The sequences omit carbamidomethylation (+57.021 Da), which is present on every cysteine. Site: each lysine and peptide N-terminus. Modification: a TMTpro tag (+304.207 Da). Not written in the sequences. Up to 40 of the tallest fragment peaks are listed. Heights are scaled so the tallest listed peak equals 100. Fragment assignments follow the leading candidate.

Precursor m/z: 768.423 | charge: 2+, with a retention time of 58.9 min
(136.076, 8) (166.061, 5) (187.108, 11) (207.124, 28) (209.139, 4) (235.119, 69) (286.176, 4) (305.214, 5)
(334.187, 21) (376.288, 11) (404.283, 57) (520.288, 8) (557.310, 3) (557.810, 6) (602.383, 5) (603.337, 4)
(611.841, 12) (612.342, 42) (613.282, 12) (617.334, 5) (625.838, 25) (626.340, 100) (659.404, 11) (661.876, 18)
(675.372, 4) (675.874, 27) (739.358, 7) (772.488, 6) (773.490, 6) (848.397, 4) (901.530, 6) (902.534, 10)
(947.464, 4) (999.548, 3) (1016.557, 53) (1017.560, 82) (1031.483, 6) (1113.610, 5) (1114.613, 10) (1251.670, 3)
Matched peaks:
y2	187.108
y3	286.176
y5	520.288
b1	404.283
b3	602.383
b4	659.404
b5	772.488
b6	901.530
b7	1016.557
b8	1113.610
b9²⁺	625.838
b10²⁺	675.372
a1	376.288
internal PHV	334.187
internal PTGLED	613.282
intact tag	305.214
Proposed peptide: VPTGLEDPHVPA, high
Modifications: only the fixed ones
Formula: C63[13C]7H111N15[15N]2O21
Monoisotopic mass: 1534.8316 Da
Matched intensity: 35%
Backbone bonds with an ion: 9 of 11
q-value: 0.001
From protein: Rho GTPase-activating protein 39 (Arhgap39, P59281)
Residues: 976-987
Species: Mus musculus
Precursor neutral mass: 1534.831 Da
Specificity: one end was not made by the enzyme
Order taken from the database: P2-T3, P11-A12

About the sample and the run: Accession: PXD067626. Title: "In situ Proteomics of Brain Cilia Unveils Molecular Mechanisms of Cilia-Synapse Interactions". The specimen is from Mus musculus. Sample details: extract: streptavidin-enriched biotinylated proteins; fraction: fraction 3. The peptides result from digestion with trypsin. Fragmentation: HCD.